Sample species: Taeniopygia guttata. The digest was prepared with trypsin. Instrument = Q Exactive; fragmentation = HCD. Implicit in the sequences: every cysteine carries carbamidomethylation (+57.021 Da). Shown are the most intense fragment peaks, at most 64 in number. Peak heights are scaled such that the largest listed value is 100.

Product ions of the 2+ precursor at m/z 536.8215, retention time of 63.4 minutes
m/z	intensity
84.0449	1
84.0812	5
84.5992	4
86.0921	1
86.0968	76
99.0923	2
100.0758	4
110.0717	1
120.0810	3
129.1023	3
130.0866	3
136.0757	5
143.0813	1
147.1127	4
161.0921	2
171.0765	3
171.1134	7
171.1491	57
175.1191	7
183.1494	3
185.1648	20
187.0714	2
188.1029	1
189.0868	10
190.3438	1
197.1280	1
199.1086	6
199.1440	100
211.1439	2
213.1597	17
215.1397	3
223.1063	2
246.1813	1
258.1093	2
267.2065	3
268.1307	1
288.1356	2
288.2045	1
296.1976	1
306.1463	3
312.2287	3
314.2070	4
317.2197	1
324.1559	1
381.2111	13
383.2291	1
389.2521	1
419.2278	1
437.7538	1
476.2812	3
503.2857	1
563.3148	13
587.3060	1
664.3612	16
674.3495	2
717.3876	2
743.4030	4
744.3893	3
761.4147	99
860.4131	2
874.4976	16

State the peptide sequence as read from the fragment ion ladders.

Neutral precursor mass: 1071.628 Da, from m/z 536.8215 at charge 2+.

y ions, from the C-terminus, starting at water plus a proton (19.018):
y1 175.1191: +156.1013 = R
y2 288.2045: +113.0854 = L/I
y3 389.2521: +101.0476 = T
y4 476.2812: +87.0291 = S
y5 563.3148: +87.0336 = S
y6 664.3612: +101.0464 = T
y7 761.4147: +97.0535 = P
y8 874.4976: +113.0829 = L/I
Difference between MH+ and the last y ion: 198.14 = a mass that would fit V + V

The b ions, taken from the N-terminus, build up from a proton (1.007):
b2 199.1440: +198.1367 = a mass that would fit V + V
b3 312.2287: +113.0847 = L/I

These singly charged ions give only part of the sequence: <198.1367>LPTSSTLR. Leu and Ile weigh the same, so both are written L.

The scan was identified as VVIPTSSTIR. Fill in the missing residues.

198.1367: VV, 198.137 by calculation
The peptide's calculated mass is 1071.629 Da.

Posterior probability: 0.99
Annotated peaks: 86.0968 [L/I immonium] | 161.0921 [int TS-28] | 171.0765 [int TS-18] | 171.1134 [int PT-28] | 171.1491 [a2] | 175.1191 [y1] | 183.1494 [int IP-28] | 185.1648 [int VI-28] | 189.0868 [int TS] | 197.1280 [int TI-18] | 199.1086 [int PT] | 199.1440 [b2] | 211.1439 [int IP] | 213.1597 [int VI] | 215.1397 [int TI] | 288.2045 [y2] | 312.2287 [b3] | 381.2111 [y7(2+)] | 389.2521 [y3] | 437.7538 [y8(2+)] | 476.2812 [y4] | 563.3148 [y5] | 587.3060 [int PTSSTI] | 664.3612 [y6] | 743.4030 [y7-18] | 744.3893 [y7-17] | 761.4147 [y7] | 874.4976 [y8]